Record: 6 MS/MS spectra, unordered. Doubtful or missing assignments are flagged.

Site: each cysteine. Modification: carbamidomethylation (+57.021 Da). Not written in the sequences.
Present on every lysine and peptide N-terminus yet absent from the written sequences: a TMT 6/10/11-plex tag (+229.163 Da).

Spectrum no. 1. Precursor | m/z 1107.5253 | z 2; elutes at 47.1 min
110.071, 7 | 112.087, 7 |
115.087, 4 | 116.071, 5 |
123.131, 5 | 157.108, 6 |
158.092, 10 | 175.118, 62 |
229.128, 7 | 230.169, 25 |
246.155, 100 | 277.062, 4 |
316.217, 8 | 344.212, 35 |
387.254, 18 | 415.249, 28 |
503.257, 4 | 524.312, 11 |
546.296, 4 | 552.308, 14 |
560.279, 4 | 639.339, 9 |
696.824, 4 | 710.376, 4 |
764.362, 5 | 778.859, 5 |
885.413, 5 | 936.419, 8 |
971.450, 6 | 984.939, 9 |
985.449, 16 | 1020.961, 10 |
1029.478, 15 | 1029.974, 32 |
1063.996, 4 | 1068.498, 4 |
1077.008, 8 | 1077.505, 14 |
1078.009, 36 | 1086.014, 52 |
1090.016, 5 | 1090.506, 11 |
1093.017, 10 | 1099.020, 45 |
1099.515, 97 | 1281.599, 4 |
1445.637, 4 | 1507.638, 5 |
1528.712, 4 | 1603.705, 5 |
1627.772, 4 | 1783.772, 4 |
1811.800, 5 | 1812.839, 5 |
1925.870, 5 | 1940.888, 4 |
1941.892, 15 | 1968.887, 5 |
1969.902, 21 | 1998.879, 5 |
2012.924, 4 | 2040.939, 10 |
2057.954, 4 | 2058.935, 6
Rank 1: unassigned

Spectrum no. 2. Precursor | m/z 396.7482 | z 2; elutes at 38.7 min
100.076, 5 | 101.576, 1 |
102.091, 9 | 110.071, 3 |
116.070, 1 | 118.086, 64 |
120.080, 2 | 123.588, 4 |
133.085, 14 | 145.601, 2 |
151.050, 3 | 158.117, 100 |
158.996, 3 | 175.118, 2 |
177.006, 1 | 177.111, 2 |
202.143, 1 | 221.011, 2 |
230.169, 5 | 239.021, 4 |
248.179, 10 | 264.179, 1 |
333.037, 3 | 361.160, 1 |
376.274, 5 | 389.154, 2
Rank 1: unidentified

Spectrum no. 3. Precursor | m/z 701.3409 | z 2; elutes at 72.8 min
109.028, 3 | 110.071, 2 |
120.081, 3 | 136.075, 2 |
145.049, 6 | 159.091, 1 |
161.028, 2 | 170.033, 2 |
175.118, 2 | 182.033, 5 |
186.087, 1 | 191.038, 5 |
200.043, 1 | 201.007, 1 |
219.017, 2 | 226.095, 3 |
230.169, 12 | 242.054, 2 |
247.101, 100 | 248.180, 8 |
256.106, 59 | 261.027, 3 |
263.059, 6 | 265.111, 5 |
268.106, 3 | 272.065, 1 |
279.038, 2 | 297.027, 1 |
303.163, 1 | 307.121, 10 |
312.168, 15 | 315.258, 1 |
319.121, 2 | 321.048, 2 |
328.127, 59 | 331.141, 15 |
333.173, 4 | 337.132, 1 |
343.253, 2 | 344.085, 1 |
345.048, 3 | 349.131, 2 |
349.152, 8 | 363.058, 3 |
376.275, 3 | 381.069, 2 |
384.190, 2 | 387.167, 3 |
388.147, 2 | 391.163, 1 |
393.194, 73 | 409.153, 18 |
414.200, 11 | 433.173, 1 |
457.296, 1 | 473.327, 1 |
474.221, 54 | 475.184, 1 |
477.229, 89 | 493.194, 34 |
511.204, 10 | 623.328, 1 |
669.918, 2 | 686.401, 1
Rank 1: unknown

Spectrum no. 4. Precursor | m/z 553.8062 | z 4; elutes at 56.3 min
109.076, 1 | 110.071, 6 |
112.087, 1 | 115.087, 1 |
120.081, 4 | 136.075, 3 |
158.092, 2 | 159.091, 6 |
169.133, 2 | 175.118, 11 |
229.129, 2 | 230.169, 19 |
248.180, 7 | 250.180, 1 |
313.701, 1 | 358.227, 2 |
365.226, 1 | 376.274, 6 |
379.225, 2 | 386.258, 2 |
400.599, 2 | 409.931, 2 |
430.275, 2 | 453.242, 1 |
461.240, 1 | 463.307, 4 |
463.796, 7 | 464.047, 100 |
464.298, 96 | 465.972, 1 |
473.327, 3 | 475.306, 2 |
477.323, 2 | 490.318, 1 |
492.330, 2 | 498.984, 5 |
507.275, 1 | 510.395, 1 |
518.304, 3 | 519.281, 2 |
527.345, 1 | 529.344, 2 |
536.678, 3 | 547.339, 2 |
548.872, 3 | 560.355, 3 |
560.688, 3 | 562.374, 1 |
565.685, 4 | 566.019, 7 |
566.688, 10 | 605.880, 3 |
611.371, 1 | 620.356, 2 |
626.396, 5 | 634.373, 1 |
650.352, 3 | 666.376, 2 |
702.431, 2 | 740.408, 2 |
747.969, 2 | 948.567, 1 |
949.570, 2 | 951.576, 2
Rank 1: unknown

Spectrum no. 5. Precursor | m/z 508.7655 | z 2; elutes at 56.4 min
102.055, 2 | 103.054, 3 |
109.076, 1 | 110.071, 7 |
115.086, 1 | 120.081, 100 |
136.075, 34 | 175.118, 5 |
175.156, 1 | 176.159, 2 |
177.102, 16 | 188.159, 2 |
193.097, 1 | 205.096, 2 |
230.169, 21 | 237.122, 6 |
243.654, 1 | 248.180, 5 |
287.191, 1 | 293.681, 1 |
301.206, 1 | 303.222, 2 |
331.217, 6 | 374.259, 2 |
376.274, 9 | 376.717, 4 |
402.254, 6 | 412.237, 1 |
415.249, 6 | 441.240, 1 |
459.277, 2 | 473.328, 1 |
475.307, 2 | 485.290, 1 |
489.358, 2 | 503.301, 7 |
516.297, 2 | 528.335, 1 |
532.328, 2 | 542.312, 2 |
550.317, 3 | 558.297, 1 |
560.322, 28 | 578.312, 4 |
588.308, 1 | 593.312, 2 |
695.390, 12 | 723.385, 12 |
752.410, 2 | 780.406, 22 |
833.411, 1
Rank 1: not identified

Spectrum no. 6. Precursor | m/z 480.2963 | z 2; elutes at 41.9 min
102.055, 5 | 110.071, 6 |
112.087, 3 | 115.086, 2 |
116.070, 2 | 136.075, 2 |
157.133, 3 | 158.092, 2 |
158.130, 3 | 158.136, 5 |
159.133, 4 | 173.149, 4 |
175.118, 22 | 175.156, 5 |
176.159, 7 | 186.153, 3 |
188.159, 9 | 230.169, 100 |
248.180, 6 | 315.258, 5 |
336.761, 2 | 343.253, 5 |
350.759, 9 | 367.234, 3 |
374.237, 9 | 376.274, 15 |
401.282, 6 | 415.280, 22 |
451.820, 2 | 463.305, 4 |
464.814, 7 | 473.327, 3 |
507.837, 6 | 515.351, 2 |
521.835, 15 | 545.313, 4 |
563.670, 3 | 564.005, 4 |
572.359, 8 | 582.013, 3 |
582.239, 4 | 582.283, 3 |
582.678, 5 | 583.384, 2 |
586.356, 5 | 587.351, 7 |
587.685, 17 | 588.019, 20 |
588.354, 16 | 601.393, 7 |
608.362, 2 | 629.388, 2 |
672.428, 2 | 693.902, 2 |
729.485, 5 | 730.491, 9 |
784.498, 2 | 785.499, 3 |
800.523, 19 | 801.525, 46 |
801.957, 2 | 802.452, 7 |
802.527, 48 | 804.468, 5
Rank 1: no confident match

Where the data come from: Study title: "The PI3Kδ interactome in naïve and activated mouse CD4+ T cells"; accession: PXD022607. Sample: Mus musculus. Experimental condition: material: CD4+ T cell blasts; extract: streptavidin affinity purification; mixed: p110δ-AviTag vs control pull-down, unstimulated vs TCR-stimulated. Protease: trypsin. Acquisition: HCD on Q Exactive Plus.